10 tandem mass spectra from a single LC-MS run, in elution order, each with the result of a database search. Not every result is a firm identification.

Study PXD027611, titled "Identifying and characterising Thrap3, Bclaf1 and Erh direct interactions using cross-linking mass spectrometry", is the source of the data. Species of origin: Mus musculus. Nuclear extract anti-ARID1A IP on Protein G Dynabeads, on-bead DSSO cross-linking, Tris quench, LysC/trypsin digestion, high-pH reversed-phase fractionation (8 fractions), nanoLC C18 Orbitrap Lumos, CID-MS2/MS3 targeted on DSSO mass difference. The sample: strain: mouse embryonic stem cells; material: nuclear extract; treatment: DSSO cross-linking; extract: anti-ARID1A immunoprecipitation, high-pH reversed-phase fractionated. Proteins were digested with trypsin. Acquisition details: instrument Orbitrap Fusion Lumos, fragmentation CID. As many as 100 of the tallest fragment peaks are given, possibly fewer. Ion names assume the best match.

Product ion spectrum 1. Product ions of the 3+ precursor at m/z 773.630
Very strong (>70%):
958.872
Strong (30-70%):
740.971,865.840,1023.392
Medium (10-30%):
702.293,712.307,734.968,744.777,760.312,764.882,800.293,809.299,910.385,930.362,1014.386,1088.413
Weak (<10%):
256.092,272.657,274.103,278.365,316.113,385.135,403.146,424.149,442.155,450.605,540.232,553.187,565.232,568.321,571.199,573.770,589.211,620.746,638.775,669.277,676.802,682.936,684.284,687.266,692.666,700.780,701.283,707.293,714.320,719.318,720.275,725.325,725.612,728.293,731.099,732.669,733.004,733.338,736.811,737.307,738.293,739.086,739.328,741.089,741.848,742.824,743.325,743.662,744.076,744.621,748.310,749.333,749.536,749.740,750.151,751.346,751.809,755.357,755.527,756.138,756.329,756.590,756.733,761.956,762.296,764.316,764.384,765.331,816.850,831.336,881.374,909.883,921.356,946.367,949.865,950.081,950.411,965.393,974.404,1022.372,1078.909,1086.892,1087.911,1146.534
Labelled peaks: 565.23 -> y_9++ | 687.27 -> y_11++ +DE | 744.78 -> y_12++ +D | 809.30 -> y_13++ +E | 865.84 -> y_14++ +I | 930.36 -> y_15++ +E | 958.87 -> y_16++ +G | 1023.39 -> y_17++ +E | 1087.91 -> y_18++ +E | 725.61 -> y_18+++ | 744.62 -> y_19+++ +G | 274.10 -> b_3 +SGE | 403.15 -> b_4 +E | 589.21 -> b_6 +GE | 702.29 -> b_7 +I | 831.34 -> b_8 +E | 946.37 -> b_9 +D | 1022.37 -> b_18++ | 1086.89 -> b_19++ +E | 620.75 -> y_10-H2O++ | 760.31 -> y_13-H3PO4++ | 800.29 -> y_13-H2O++ | 816.85 -> y_14-H3PO4++ | 881.37 -> y_15-H3PO4++ | 921.36 -> y_15-H2O++ | 909.88 -> y_16-H3PO4++ | 949.87 -> y_16-H2O++ | 974.40 -> y_17-H3PO4++ | 1014.39 -> y_17-H2O++ | 1078.91 -> y_18-H2O++ | 256.09 -> b_3-H2O | 385.14 -> b_4-H2O | 442.16 -> b_5-H2O | 571.20 -> b_6-H2O | 684.28 -> b_7-H2O | 740.97 -> precursor-H3PO4+++ | 316.11 -> internal-GEE | 910.39 -> y_16-H3PO4++ isotope | 1088.41 -> y_18++ isotope
Sequence: SGEEGEIEDDES[Phospho]GTENREEK 60%; alternatively SGEEGEIEDDESGT[Phospho]ENREEK 35%
Same sequence; the site is what is uncertain.
From protein: Thyroid hormone receptor-associated protein 3 (Thrap3, Q569Z6); Residues: 924-943

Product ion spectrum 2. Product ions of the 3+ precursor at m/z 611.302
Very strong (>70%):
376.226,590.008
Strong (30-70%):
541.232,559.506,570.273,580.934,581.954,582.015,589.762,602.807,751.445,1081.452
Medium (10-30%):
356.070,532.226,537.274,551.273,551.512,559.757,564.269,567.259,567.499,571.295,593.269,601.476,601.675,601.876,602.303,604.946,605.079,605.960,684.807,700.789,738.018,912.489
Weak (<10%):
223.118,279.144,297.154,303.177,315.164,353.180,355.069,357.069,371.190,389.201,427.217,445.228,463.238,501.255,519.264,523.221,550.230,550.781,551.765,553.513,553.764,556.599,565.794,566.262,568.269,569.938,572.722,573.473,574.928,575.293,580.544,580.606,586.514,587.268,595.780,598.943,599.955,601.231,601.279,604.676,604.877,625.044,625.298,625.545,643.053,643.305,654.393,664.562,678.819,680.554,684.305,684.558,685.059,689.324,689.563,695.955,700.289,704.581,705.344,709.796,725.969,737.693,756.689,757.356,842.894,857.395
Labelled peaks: no ion series assigned
Sequence: unassigned

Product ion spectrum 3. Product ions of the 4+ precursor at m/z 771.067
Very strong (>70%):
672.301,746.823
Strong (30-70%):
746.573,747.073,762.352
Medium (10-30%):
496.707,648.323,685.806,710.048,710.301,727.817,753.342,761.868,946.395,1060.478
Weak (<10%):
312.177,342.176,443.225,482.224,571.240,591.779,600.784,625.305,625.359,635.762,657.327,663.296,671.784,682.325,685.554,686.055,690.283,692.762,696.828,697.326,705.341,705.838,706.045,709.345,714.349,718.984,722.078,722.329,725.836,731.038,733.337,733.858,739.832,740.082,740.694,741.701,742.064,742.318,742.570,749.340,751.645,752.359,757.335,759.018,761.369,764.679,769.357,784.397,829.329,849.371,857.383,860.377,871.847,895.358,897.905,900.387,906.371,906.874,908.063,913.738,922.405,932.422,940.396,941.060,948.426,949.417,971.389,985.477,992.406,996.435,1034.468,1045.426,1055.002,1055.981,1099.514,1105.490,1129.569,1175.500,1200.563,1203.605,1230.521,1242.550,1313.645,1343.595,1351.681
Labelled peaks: 895.36 -> y_7 | 992.41 -> y_8 +P | 496.71 -> y_8++ | 692.76 -> y_11++ +PS[Phospho]Q | 906.37 -> y_15++ | 690.28 -> y_17+++ +QE | 751.65 -> y_19+++ +PS | 946.40 -> y_24+++ | 710.05 -> y_24++++ | 829.33 -> b_7 | 571.24 -> b_10++ +PSQ | 635.76 -> b_11++ +E | 849.37 -> b_15++ | 897.91 -> b_16++ +P | 1045.43 -> b_18++ +S[Phospho]Q | 757.34 -> y_13-H3PO4++ | 857.38 -> y_15-H3PO4++ | 996.44 -> b_18-H3PO4++ | 746.57 -> precursor-H3PO4++++ | 710.30 -> y_24++++ isotope | 746.82 -> precursor-H3PO4++++ isotope | 747.07 -> precursor-H3PO4++++ 2nd isotope | 906.87 -> y_15++ isotope
Sequence: DEPSRDEPSQEAERAPS[Phospho]QPPS[Phospho]PTEER 60%; alternatively DEPSRDEPSQEAERAPS[Phospho]QPPSPT[Phospho]EER 25%
Same sequence; the site is what is uncertain.
From protein: Gem-associated protein 5 (Gemin5, Q8BX17); Residues: 1394-1419

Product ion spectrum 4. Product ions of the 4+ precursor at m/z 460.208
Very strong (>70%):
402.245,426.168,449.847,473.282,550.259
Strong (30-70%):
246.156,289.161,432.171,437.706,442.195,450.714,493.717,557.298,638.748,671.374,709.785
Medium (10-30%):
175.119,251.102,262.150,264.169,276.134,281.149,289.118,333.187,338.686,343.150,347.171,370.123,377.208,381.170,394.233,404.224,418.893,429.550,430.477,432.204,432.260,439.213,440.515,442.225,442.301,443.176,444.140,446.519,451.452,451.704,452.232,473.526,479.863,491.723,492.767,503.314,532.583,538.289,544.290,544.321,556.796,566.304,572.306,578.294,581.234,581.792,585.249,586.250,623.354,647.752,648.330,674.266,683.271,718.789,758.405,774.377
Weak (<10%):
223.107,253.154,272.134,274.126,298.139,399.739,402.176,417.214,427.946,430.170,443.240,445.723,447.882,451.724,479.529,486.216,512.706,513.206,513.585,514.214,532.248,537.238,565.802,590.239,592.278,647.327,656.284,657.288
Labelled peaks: 175.12 -> y_1 +R | 289.16 -> y_2 +N | 402.25 -> y_3 +I | 473.28 -> y_4 +A | 544.32 -> y_5 +A | 592.28 -> y_11++ | 590.24 -> b_10++ | 647.75 -> b_11++ +D | 683.27 -> b_12++ +A | 718.79 -> b_13++ +A | 272.13 -> y_2-NH3 | 581.23 -> b_10-H2O++ | 638.75 -> b_11-H2O++ | 674.27 -> b_12-H2O++ | 709.79 -> b_13-H2O++
Sequence: EVFQIASNDHDAAINR plus a calcium ion in place of two protons (+37.947 Da), site not determined 40%

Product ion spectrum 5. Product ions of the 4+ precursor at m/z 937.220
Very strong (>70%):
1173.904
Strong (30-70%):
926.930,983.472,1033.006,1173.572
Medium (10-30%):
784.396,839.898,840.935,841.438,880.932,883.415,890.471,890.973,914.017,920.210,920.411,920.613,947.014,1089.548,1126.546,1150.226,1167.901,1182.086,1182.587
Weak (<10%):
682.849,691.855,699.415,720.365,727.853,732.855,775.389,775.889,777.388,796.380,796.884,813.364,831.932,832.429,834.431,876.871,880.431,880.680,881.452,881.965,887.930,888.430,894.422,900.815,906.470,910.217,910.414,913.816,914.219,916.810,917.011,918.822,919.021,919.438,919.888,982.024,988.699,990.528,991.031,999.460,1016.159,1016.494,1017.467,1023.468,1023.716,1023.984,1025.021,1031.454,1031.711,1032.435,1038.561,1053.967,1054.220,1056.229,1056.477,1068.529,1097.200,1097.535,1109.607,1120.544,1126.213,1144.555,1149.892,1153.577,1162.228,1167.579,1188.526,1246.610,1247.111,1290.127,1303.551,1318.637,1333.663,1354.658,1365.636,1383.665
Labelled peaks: 796.38 -> y_14++ | 839.90 -> y_15++ +S | 883.42 -> y_16++ +S | 926.93 -> y_17++ +S | 983.47 -> y_18++ +L | 1033.01 -> y_19++ +V | 1089.55 -> y_20++ +L | 1153.58 -> y_21++ +Q | 1182.09 -> y_22++ +G | 1246.61 -> y_23++ +E | 1290.13 -> y_24++ +S | 1318.64 -> y_25++ +G | 1016.16 -> y_29+++ | 1097.20 -> y_31+++ +SR | 1126.21 -> y_32+++ +S | 1149.89 -> y_33+++ +A | 1173.57 -> y_34+++ +A | 880.43 -> y_34++++ | 699.42 -> b_7 | 1038.56 -> b_10 +PNQ | 1109.61 -> b_11 +A | 691.86 -> b_14++ +GSE | 720.37 -> b_15++ +G | 784.40 -> b_16++ +Q | 840.94 -> b_17++ +L | 890.47 -> b_18++ +V | 947.01 -> b_19++ +L | 990.53 -> b_20++ +S | 682.85 -> b_14-H2O++ | 775.39 -> b_16-H2O++ | 775.89 -> b_16-NH3++ | 831.93 -> b_17-H2O++ | 832.43 -> b_17-NH3++ | 881.97 -> b_18-NH3++ | 982.02 -> b_20-NH3++ | 796.88 -> y_14++ isotope | 841.44 -> b_17++ isotope | 880.68 -> y_34++++ isotope | 880.93 -> y_34++++ 2nd isotope | 890.97 -> b_18++ isotope | 991.03 -> b_20++ isotope | 1016.49 -> y_29+++ isotope | 1097.54 -> y_31+++ isotope | 1126.55 -> y_32+++ isotope | 1150.23 -> y_33+++ isotope | 1173.90 -> y_34+++ isotope | 1182.59 -> y_22++ isotope | 1247.11 -> y_23++ isotope
Sequence: LIAASSRPNQAGSEGQLVLSSSQSEESDLGEEGKKR as its M+1 isotope 99%
Formula: C153H258N48O61; Bonds covered: 18 of 35; From protein: DCC-interacting protein 13-alpha (Appl1, Q8K3H0); Residues: 668-703

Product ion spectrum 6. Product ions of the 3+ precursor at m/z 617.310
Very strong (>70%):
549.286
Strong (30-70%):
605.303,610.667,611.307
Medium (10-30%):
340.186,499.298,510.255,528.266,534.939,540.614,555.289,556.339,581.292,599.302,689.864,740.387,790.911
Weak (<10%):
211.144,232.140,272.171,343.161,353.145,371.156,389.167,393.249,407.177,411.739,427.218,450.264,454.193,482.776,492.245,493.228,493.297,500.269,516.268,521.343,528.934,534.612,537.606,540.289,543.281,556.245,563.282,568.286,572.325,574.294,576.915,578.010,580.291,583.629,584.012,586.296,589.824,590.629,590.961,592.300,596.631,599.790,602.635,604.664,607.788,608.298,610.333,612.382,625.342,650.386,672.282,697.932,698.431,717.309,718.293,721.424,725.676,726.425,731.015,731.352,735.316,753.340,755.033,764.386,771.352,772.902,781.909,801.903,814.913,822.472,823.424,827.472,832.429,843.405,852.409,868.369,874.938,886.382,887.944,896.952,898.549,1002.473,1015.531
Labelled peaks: 393.25 -> y_3 +VFK | 521.34 -> y_4 +K | 650.39 -> y_5 +E | 721.42 -> y_6 +A | 822.47 -> y_7 +T | 411.74 -> y_7++ | 482.78 -> y_9++ +AA | 540.29 -> y_10++ +D | 589.82 -> y_11++ +V | 625.34 -> y_12++ +A | 689.86 -> y_13++ +E | 740.39 -> y_14++ +T | 790.91 -> y_15++ +T | 832.43 -> y_16++ +T[Dehydrated] | 555.29 -> y_16+++ | 896.95 -> y_17++ +E | 371.16 -> b_4 | 672.28 -> b_7 +TEA | 771.35 -> b_8 +V | 886.38 -> b_9 +D | 852.41 -> b_17++ | 781.91 -> y_15-H2O++ | 823.42 -> y_16-H2O++ | 887.94 -> y_17-H2O++ | 353.15 -> b_4-H2O | 454.19 -> b_5-H2O | 753.34 -> b_8-H2O | 868.37 -> b_9-H2O | 843.41 -> b_17-H2O++ | 343.16 -> a_4 | 611.31 -> precursor-H2O+++
Sequence: GET[Dehydrated]TTEAVDAATAEKVFK 60%; alternatively GETT[Dehydrated]TEAVDAATAEKVFK 20%; alternatively GE[Dehydrated]TTTEAVDAATAEKVFK 5%
Same sequence; the site is what is uncertain.
From protein: Immunoglobulin G-binding protein G (spg, P06654); Residues: 240-257

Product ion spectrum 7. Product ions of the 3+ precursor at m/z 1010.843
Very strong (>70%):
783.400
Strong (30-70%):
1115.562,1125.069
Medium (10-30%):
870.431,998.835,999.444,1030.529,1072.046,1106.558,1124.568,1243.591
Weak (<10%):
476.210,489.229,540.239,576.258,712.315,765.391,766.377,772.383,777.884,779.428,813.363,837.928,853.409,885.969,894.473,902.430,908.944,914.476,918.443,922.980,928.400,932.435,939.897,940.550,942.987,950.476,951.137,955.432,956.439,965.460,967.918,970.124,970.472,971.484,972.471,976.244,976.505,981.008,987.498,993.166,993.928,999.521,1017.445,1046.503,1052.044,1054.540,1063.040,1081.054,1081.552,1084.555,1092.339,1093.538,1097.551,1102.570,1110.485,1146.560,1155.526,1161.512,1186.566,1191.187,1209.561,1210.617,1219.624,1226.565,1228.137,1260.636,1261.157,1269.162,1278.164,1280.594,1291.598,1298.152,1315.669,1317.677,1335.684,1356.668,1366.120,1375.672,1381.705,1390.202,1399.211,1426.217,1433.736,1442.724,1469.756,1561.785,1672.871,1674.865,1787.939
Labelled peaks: 476.21 -> y_4 | 783.40 -> y_7 +PPL | 870.43 -> y_8 +S | 971.48 -> y_9 +T | 1186.57 -> y_11 +NT | 1243.59 -> y_12 +G | 1356.67 -> y_13 +L | 1469.76 -> y_14 +L | 489.23 -> b_5 | 576.26 -> b_6 +S | 932.44 -> b_10 | 1146.56 -> b_12 +TL | 1375.67 -> b_14 +TQ | 1561.79 -> b_16 +SV | 1674.87 -> b_17 +L | 1787.94 -> b_18 +L | 765.39 -> y_7-H2O | 766.38 -> y_7-NH3 | 853.41 -> y_8-NH3 | 1226.57 -> y_12-NH3 | 813.36 -> b_9-H2O
Sequence: SQSVSSPSATTLTQSVLLGNTTSPPLNQSQ 90%
Formula: C126H212N36O50; Bonds covered: 13 of 29; From protein: Polyhomeotic-like protein 1 (Phc1, Q64028); Residues: 117-146

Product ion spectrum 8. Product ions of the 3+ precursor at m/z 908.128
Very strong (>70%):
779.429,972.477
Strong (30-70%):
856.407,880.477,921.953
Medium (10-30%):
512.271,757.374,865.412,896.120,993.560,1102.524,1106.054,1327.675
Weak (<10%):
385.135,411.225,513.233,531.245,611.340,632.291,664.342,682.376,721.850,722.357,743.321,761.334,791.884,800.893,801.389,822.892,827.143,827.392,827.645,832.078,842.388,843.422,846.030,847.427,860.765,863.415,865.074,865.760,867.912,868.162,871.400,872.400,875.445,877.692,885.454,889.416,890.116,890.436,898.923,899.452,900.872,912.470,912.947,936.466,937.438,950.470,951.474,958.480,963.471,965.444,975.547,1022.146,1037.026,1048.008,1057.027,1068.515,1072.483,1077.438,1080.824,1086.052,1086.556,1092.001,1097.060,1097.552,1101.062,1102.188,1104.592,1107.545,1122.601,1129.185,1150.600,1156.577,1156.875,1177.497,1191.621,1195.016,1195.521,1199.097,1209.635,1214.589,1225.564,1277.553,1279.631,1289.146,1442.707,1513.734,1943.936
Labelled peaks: 411.23 -> y_3 +TYK | 512.27 -> y_4 +T | 611.34 -> y_5 +V | 682.38 -> y_6 +A | 779.43 -> y_7 +P | 880.48 -> y_8 +T | 993.56 -> y_9 +L | 1122.60 -> y_10 +E | 1209.64 -> y_11 +S | 975.55 -> y_9-H2O | 1104.59 -> y_10-H2O | 1191.62 -> y_11-H2O | 1195.52 -> b_10-NH3
Sequence: T[Phospho]FTVTEKPEVIDASELTPAVTTYK as its M+2 isotope 35%; alternatively TFTVT[Phospho]EKPEVIDASELTPAVTTYK as its M+2 isotope 30%; alternatively TFT[Phospho]VTEKPEVIDASELTPAVTTYK as its M+2 isotope 25%
Same sequence; the site is what is uncertain.
From protein: Immunoglobulin G-binding protein G (spg, P06654); Residues: 277-300

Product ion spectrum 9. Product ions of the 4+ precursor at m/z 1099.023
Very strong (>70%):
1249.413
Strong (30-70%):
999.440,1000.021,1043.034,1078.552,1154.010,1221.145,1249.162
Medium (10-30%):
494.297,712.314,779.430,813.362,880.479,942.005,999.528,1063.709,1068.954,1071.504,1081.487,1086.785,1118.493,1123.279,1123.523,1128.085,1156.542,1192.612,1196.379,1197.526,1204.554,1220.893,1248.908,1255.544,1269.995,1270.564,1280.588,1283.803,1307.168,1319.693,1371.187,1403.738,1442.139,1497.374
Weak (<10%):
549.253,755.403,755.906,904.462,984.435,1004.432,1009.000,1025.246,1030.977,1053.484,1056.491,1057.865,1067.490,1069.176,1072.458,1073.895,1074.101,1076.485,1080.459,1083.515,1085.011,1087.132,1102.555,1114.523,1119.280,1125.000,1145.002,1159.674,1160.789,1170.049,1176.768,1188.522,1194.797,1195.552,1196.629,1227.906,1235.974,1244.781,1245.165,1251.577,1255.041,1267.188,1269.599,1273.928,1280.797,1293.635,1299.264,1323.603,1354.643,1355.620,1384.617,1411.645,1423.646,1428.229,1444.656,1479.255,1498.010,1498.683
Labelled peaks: 755.40 -> y_13++ | 942.01 -> y_16++ +PLY | 999.53 -> y_17++ +D | 1043.03 -> y_18++ +S | 1078.55 -> y_19++ +A | 1128.09 -> y_20++ +V | 1192.61 -> y_21++ +E | 1249.16 -> y_22++ +L | 1371.19 -> y_24++ +ED | 1004.43 -> b_17++ | 1068.95 -> b_18++ +E | 1118.49 -> b_19++ +V | 1154.01 -> b_20++ +A | 1197.53 -> b_21++ +S | 1255.04 -> b_22++ +D | 1145.00 -> b_20-H2O++ | 1188.52 -> b_21-H2O++ | 755.91 -> y_13++ isotope | 1255.54 -> b_22++ isotope
Sequence: REMDGDVETM[Oxidation]QQTIEDLEVASDPLYLPDPDPTKFPINR as its M+2 isotope 45%; alternatively REM[Oxidation]DGDVETMQQTIEDLEVASDPLYLPDPDPTKFPINR as its M+2 isotope 15%
Same sequence; the site is what is uncertain.

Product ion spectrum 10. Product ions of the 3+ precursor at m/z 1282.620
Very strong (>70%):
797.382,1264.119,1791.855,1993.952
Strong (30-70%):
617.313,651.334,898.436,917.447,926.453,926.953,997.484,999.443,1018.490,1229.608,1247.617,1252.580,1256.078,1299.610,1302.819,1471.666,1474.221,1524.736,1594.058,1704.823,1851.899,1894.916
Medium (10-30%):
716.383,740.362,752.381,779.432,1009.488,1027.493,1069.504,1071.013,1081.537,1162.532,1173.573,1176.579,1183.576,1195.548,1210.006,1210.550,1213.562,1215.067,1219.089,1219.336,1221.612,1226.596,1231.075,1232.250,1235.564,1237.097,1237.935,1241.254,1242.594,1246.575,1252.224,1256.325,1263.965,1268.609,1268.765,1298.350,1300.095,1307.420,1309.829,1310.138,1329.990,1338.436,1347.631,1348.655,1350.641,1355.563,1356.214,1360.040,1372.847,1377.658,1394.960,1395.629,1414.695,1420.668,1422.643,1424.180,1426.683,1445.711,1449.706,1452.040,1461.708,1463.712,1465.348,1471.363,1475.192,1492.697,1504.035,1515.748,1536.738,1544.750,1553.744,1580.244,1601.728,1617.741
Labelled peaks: 740.36 -> y_6 | 797.38 -> y_7 +G | 898.44 -> y_8 +T | 997.48 -> y_9 +V | 1226.60 -> y_11 +TQ | 1704.82 -> y_15 | 1791.86 -> y_16 +S | 1993.95 -> y_18 +TT | 1247.62 -> b_12 | 1348.66 -> b_13 +T | 1449.71 -> b_14 +T | 1851.90 -> b_18 | 1426.68 -> y_13-H2O | 1229.61 -> b_12-H2O
Sequence: FIQSLAENTGSVTTDSTVTTSPYAFTQVTGPYNTFV as its M+1 isotope 90%
Formula: C172H258N40O60; Bonds covered: 11 of 35; From protein: Methylcytosine dioxygenase TET2 (Tet2, Q4JK59); Residues: 1877-1912